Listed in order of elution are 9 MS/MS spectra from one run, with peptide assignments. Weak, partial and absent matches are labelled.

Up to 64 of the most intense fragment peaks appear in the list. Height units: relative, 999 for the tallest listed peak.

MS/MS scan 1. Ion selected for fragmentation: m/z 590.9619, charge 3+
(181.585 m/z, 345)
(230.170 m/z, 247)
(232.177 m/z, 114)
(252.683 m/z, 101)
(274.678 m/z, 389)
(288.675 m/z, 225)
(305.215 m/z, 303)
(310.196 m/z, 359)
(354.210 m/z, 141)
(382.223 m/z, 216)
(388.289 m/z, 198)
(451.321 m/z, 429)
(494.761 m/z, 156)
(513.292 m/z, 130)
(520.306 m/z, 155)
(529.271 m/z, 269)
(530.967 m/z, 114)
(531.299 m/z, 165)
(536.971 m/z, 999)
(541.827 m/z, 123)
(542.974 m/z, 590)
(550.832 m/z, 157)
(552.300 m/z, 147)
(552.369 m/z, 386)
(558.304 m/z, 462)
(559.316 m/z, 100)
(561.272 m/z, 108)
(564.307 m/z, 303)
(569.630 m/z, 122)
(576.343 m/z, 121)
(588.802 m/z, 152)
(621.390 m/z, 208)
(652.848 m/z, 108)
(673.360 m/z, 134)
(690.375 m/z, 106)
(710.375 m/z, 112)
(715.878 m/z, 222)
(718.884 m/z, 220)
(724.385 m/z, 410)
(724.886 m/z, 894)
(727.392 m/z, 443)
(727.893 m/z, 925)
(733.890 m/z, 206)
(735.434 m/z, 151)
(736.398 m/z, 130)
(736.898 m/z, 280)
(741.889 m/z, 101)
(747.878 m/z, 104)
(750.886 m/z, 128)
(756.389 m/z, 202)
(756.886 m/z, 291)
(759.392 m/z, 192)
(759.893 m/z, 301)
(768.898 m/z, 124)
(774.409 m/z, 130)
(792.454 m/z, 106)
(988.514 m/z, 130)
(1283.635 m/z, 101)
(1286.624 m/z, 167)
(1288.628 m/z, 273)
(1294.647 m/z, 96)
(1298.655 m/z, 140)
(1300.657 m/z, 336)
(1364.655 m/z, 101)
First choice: (tmtpro)-RDNTM(ox)NS(ph)TK(tmtpro) - 0.99
Elemental formula: C56[13C]14H122N17[15N]4O27PS
Organism: Plasmodium falciparum
Peaks accounted for: {"288.675": "b2²⁺", "305.215": "whole tag", "451.321": "y1", "552.369": "y2", "558.304": "p-H3PO4³⁺", "559.316": "b2-NH3", "561.272": "b7-H3PO4²⁺", "569.630": "p-CH4SO³⁺", "576.343": "b2", "621.390": "y3-H3PO4", "673.360": "b3-NH3", "735.434": "y4-H3PO4", "774.409": "b4-NH3", "988.514": "b6-CH4SO"}

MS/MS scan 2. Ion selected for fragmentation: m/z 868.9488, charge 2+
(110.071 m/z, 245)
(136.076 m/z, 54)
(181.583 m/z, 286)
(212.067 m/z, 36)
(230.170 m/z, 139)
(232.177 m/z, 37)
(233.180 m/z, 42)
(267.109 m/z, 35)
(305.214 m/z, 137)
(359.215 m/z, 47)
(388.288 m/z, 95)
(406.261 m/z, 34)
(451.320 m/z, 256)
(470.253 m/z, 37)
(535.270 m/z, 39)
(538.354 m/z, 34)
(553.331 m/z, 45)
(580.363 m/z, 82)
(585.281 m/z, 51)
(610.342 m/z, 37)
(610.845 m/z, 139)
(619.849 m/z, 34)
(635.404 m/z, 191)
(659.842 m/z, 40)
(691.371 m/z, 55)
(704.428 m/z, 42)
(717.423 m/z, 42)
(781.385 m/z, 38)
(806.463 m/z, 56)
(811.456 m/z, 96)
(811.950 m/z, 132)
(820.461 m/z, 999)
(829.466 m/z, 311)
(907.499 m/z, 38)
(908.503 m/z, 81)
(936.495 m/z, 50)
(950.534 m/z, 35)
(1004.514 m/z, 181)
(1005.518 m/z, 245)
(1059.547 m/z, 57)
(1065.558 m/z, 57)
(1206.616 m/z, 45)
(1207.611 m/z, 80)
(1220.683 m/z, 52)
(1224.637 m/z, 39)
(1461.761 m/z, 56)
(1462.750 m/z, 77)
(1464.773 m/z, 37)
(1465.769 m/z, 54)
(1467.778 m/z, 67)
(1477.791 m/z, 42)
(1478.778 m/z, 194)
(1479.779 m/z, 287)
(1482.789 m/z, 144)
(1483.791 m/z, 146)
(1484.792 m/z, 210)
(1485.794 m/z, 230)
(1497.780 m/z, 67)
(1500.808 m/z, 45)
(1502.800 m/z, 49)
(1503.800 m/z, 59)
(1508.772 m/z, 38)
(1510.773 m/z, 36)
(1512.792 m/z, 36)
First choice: (tmtpro)-DDRMIS(ph)PSK(tmtpro) - 0.90
Elemental formula: C58[13C]14H124N15[15N]4O25PS
Organism: Plasmodium falciparum
Peaks accounted for: {"305.214": "whole tag", "451.320": "y1", "535.270": "b2", "538.354": "y2", "610.342": "y8-H3PO4²⁺", "635.404": "y3", "691.371": "b3", "704.428": "y4-H3PO4", "1004.514": "b6-H3PO4"}

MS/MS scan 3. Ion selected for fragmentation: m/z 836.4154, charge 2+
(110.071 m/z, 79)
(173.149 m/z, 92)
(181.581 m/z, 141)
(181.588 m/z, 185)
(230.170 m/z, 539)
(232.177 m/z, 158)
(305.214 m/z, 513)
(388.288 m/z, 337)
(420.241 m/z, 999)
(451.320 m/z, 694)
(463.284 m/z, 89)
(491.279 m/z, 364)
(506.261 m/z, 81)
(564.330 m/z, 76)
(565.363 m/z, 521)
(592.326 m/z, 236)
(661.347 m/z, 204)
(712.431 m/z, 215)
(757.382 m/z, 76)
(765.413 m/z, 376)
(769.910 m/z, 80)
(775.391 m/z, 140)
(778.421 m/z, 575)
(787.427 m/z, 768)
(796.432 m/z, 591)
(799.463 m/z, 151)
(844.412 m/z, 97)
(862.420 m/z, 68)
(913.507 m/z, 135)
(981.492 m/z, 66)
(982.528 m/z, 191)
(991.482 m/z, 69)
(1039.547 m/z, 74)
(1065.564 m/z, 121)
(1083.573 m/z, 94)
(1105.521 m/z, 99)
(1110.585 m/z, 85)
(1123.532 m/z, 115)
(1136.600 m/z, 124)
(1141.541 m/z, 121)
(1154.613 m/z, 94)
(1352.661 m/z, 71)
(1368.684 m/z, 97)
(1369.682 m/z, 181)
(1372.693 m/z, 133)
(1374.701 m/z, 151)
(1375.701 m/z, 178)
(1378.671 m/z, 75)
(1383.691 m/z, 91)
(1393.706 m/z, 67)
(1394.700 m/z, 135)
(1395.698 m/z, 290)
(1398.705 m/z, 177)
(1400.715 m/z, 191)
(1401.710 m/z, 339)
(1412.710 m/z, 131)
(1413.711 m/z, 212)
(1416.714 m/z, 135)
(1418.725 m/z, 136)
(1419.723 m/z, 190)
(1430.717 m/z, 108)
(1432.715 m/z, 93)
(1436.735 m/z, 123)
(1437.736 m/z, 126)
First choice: (tmtpro)-DATS(ph)NSFNK(tmtpro) - 0.99
Elemental formula: C56[13C]14H113N14[15N]4O26P
Organism: Plasmodium falciparum
Peaks accounted for: {"305.214": "whole tag", "420.241": "b1", "451.320": "y1", "463.284": "a2", "491.279": "b2", "564.330": "a3", "565.363": "y2", "592.326": "b3", "661.347": "b4-H3PO4", "712.431": "y3", "775.391": "b5-H3PO4", "787.427": "p-H3PO4²⁺", "799.463": "y4", "862.420": "b6-H3PO4", "913.507": "y5", "982.528": "y6-H3PO4", "1083.573": "y7-H3PO4", "1123.532": "b8-H3PO4", "1154.613": "y8-H3PO4"}

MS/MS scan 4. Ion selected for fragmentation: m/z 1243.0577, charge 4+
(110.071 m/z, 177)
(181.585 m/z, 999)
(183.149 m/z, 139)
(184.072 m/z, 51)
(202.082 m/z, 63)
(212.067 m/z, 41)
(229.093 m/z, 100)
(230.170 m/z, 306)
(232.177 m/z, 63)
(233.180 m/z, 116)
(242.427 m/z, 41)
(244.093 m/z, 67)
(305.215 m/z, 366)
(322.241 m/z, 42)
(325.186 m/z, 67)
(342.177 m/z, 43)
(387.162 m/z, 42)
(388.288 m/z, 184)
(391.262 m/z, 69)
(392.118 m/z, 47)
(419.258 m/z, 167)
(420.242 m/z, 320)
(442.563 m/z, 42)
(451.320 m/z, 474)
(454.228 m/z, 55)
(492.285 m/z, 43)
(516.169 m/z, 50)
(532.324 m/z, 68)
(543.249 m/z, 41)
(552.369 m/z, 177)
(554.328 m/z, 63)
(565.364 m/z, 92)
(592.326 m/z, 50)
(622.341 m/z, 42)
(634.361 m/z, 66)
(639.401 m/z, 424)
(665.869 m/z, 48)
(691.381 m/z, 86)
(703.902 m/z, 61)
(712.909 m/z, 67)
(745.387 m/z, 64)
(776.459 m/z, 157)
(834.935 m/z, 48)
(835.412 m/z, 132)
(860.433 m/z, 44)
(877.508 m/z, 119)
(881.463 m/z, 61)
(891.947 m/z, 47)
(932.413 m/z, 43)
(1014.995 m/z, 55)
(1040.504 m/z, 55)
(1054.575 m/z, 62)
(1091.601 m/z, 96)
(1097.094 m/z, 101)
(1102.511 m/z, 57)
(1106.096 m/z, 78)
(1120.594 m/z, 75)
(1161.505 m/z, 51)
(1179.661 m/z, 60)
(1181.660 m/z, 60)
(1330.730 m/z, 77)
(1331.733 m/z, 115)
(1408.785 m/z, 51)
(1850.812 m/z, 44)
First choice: (tmtpro)-DATQDK(tmtpro)NSS(ph)EDNNC(cam)NFSENNISNNAS(ph)PINETHSTK(tmtpro) - 0.20; or (tmtpro)-DATQDK(tmtpro)NS(ph)SEDNNC(cam)NFSENNISNNAS(ph)PINETHSTK(tmtpro) - 0.15; or (tmtpro)-DATQDK(tmtpro)NSSEDNNC(cam)NFS(ph)ENNISNNAS(ph)PINETHSTK(tmtpro) - 0.10; or (tmtpro)-DATQDK(tmtpro)NSSEDNNC(cam)NFSENNIS(ph)NNAS(ph)PINETHSTK(tmtpro) - 0.10
Peaks accounted for (first sequence): {"110.071": "immonium H", "305.215": "whole tag", "325.186": "int. PIN", "342.177": "int. NNI", "387.162": "int. SNNA", "420.242": "b1", "451.320": "y1", "454.228": "int. PINE", "552.369": "y2", "592.326": "b3", "634.361": "b6²⁺", "639.401": "y3", "665.869": "y9²⁺", "691.381": "b7²⁺", "776.459": "y4", "835.412": "b5", "877.508": "y5", "1120.594": "y7", "1330.730": "y9", "1331.733": "y9 iso1"}

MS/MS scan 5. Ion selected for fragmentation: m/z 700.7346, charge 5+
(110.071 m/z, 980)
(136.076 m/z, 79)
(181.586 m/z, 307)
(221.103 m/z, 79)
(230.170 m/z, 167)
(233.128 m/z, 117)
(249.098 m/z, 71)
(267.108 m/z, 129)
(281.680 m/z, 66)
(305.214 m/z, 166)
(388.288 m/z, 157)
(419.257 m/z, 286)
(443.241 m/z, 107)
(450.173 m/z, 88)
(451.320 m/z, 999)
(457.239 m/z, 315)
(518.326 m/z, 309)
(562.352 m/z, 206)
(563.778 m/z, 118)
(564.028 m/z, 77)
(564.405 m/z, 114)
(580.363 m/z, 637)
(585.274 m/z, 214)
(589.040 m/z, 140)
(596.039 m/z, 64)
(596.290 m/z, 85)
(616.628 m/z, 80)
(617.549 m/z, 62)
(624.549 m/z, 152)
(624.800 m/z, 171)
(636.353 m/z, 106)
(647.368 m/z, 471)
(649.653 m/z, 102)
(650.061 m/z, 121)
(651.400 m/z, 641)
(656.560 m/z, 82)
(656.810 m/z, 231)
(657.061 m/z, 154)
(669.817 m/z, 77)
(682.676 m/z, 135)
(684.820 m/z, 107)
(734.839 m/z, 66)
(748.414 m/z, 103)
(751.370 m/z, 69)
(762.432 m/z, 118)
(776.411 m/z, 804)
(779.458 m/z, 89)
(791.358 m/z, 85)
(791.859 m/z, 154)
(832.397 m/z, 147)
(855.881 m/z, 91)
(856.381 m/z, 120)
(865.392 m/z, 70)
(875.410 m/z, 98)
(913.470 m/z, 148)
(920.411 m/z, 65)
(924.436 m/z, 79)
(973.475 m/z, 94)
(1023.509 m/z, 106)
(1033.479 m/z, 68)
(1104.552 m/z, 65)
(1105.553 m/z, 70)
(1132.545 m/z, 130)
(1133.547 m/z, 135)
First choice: (tmtpro)-NVEEHPYEC(cam)VREVVHS(ph)ENEQAEK(tmtpro) - 0.90
Elemental formula: C133[13C]14H230N37[15N]4O53PS
Organism: Plasmodium falciparum
Peaks accounted for: {"110.071": "immonium H", "136.076": "immonium Y", "249.098": "int. EH-H2O", "267.108": "int. EH", "281.680": "y2-H2O²⁺", "305.214": "whole tag", "419.257": "b1", "451.320": "y1", "457.239": "b5²⁺", "518.326": "b2", "562.352": "y2-H2O", "580.363": "y2", "647.368": "b3", "651.400": "y3", "748.414": "a4", "762.432": "y4-NH3", "776.411": "b4", "779.458": "y4", "913.470": "b5", "973.475": "b13²⁺"}

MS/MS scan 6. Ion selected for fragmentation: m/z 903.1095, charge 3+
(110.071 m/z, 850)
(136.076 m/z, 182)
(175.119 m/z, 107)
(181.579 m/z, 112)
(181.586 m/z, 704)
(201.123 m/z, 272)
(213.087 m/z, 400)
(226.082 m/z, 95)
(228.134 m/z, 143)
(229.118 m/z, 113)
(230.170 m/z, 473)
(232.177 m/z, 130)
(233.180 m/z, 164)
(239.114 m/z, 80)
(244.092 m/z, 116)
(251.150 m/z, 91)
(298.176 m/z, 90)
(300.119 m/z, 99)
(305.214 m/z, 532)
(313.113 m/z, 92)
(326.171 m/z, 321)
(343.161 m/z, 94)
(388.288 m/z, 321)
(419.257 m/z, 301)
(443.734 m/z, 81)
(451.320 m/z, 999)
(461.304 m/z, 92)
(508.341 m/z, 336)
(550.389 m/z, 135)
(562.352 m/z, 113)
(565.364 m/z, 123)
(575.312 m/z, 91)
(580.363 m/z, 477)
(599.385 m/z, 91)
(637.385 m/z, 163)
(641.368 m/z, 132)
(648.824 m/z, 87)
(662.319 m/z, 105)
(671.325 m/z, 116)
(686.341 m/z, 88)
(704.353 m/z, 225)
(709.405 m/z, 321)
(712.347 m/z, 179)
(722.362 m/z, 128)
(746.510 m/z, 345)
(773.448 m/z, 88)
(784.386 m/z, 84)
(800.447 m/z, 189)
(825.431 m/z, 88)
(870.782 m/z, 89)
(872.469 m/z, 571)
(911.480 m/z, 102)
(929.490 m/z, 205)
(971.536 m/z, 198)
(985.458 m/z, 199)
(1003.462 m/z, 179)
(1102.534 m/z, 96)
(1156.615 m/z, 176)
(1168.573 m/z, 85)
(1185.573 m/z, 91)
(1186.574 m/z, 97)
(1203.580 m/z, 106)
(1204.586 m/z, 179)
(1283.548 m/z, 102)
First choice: (tmtpro)-NSSEPS(ph)DVTHINIEYEGK(tmtpro) - 0.85; or (tmtpro)-NSS(ph)EPSDVTHINIEYEGK(tmtpro) - 0.10
Elemental formula: C101[13C]14H182N25[15N]4O43P
Organism: Plasmodium falciparum
Peaks accounted for (first sequence): {"110.071": "immonium H", "136.076": "immonium Y", "305.214": "whole tag", "419.257": "b1", "451.320": "y1", "508.341": "y2", "575.312": "b3-H2O", "637.385": "y3", "704.353": "b4-H2O", "722.362": "b4", "784.386": "b12-H3PO4²⁺", "800.447": "y4", "911.480": "y5-H2O", "929.490": "y5", "1003.462": "b7-H3PO4", "1102.534": "b8-H3PO4", "1156.615": "y7", "1203.580": "b9-H3PO4", "1283.548": "b9-H2O"}

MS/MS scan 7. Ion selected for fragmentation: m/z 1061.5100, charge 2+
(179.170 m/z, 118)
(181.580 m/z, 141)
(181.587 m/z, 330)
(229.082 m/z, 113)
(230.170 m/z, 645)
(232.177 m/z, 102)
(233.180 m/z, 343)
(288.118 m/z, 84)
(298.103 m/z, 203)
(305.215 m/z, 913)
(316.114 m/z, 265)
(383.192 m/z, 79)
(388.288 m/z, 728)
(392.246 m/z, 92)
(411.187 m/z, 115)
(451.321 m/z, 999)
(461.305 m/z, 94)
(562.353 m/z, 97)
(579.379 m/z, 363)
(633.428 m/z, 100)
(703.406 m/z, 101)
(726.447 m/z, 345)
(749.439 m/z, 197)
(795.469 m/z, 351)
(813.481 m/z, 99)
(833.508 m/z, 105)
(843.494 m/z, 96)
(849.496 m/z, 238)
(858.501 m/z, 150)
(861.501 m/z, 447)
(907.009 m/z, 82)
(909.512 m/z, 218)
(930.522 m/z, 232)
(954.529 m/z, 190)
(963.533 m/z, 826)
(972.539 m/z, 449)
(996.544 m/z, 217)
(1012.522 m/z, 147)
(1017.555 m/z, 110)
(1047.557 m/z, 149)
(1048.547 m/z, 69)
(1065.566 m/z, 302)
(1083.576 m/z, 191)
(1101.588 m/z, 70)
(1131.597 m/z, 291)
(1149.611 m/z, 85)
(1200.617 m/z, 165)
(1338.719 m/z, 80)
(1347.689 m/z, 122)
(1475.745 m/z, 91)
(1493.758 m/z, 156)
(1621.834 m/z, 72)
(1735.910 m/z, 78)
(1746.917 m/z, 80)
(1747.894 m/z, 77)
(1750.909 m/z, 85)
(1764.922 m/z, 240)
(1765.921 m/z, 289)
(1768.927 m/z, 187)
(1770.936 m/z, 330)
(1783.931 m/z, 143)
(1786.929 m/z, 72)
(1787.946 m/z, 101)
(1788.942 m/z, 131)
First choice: (ac)-ADSIK(tmtpro)S(ph)SNS(ph)FQK(tmtpro) - 0.75; or (ac)-ADS(ph)IK(tmtpro)SSNS(ph)FQK(tmtpro) - 0.20
Organism: Plasmodium falciparum
Peaks accounted for (first sequence): {"229.082": "b2", "288.118": "a3", "298.103": "b3-H2O", "305.215": "whole tag", "316.114": "b3", "411.187": "b4-H2O", "451.321": "y1", "562.353": "y2-NH3", "579.379": "y2", "633.428": "int. SIK(tmtpro)", "726.447": "y3", "795.469": "y4-H3PO4", "833.508": "a5", "843.494": "b5-H2O", "861.501": "b5", "909.512": "y5-H3PO4", "930.522": "b6-H3PO4", "996.544": "y6-H3PO4", "1012.522": "p-H3PO4²⁺", "1017.555": "b7-H3PO4", "1131.597": "b8-H3PO4"}

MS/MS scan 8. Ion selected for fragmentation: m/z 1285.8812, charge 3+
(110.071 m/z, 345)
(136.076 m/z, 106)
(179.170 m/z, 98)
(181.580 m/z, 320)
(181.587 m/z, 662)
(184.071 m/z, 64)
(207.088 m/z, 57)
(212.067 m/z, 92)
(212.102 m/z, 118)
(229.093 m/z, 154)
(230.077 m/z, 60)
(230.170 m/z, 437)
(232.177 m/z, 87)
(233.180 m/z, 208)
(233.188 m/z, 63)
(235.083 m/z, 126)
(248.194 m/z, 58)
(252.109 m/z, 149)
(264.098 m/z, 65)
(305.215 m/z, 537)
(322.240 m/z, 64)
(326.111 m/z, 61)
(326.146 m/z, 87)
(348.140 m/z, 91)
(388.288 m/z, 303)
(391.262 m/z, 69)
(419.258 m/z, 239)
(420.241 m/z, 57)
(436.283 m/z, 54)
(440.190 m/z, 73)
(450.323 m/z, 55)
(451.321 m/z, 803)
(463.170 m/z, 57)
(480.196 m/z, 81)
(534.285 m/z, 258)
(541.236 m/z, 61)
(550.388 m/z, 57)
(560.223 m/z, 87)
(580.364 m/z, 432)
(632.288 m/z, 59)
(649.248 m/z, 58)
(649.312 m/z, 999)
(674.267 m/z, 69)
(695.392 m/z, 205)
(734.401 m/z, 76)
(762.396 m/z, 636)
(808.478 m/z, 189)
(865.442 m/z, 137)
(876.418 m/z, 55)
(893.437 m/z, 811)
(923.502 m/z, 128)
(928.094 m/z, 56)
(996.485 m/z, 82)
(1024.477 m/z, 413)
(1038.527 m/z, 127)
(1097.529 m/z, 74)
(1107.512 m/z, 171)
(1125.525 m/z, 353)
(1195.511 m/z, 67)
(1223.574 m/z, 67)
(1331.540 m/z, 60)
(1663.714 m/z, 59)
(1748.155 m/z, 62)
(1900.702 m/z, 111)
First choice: (tmtpro)-NDDIMMTPNNNHNNNTEDFS(ph)DDDLDEK(tmtpro) - 0.65; or (tmtpro)-NDDIMMTPNNNHNNNT(ph)EDFSDDDLDEK(tmtpro) - 0.30
Organism: Plasmodium falciparum
Peaks accounted for (first sequence): {"110.071": "immonium H", "212.102": "int. PN", "229.093": "int. NN", "252.109": "int. NH", "305.215": "whole tag", "326.146": "int. PNN", "391.262": "a1", "419.258": "b1", "440.190": "int. PNNN", "451.321": "y1", "480.196": "int. NNNH", "534.285": "b2", "580.364": "y2", "632.288": "b3-NH3", "649.312": "b3", "695.392": "y3", "734.401": "a4", "762.396": "b4", "808.478": "y4", "865.442": "a5", "876.418": "b5-NH3", "893.437": "b5", "923.502": "y5", "996.485": "a6", "1024.477": "b6", "1038.527": "y6", "1097.529": "a7", "1107.512": "b7-H2O", "1125.525": "b7"}

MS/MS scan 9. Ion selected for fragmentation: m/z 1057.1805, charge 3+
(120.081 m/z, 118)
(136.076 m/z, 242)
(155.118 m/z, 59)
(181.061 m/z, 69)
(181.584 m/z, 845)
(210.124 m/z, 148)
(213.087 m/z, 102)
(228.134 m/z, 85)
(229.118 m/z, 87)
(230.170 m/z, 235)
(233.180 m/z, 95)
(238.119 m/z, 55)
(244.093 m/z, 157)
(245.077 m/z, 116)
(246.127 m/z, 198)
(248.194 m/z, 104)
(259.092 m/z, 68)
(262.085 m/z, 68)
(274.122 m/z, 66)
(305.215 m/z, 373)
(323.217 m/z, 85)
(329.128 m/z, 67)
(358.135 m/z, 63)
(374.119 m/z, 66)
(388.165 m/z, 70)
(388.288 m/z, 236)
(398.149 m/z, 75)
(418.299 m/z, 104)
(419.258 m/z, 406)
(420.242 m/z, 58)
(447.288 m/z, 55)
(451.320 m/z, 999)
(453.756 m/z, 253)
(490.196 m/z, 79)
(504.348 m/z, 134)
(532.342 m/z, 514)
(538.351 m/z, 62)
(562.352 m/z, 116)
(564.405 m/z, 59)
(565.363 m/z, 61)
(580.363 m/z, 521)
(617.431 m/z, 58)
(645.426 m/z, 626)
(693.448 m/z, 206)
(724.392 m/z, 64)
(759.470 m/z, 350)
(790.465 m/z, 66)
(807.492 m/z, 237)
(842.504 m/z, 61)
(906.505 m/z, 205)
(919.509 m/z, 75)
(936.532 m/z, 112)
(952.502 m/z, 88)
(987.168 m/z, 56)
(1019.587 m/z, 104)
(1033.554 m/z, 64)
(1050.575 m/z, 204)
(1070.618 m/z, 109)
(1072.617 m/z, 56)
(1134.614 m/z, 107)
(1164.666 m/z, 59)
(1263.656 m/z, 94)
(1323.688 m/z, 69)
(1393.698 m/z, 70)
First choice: (tmtpro)-NILNM(ox)LDEETS(ph)SVC(cam)INENLEK(tmtpro) - 0.35; or (tmtpro)-NILNM(ox)LDEETSS(ph)VC(cam)INENLEK(tmtpro) - 0.30; or (tmtpro)-NILNM(ox)LDEET(ph)SSVC(cam)INENLEK(tmtpro) - 0.30
Organism: Plasmodium falciparum
Peaks accounted for (first sequence): {"228.134": "int. LN", "229.118": "int. LD", "244.093": "int. NE", "245.077": "int. DE", "246.127": "int. C(cam)I-CO", "259.092": "int. EE", "262.085": "int. NM(ox)", "274.122": "int. C(cam)I", "305.215": "whole tag", "358.135": "int. NEN", "374.119": "int. DEE", "388.165": "int. C(cam)IN", "419.258": "b1", "451.320": "y1", "490.196": "int. NM(ox)LD", "504.348": "a2", "532.342": "b2", "562.352": "y2-H2O", "580.363": "y2", "617.431": "a3", "645.426": "b3", "693.448": "y3", "759.470": "b4", "790.465": "y4-NH3", "807.492": "y4", "842.504": "b5-CH4SO", "906.505": "b5", "919.509": "y5-NH3", "936.532": "y5", "1019.587": "b6", "1033.554": "y6-NH3", "1050.575": "y6", "1070.618": "b7-CH4SO", "1134.614": "b7", "1263.656": "b8", "1323.688": "y8"}

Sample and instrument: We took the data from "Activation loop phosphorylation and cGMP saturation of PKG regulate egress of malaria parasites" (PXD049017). The material is from Plasmodium falciparum 3D7. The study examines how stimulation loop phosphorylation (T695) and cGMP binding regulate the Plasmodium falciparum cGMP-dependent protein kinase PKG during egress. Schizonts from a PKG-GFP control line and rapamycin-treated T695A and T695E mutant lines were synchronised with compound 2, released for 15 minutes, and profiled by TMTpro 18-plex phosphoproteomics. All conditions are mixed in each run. Recorded for this sample: strain: 3D7; material: schizonts; treatment: compound 2 for 2 h then washout for 15 min; extract: phosphopeptides (SMOAC TiO2 and Fe-NTA), high pH reversed-phase fraction; tmt mix: PKG-GFP control, pkg T695A and pkg T695E lines (rapamycin treated), 3 biological x 2 technical replicates; fraction: 4. The digest was prepared with trypsin. Acquisition details: instrument Orbitrap Eclipse, fragmentation HCD.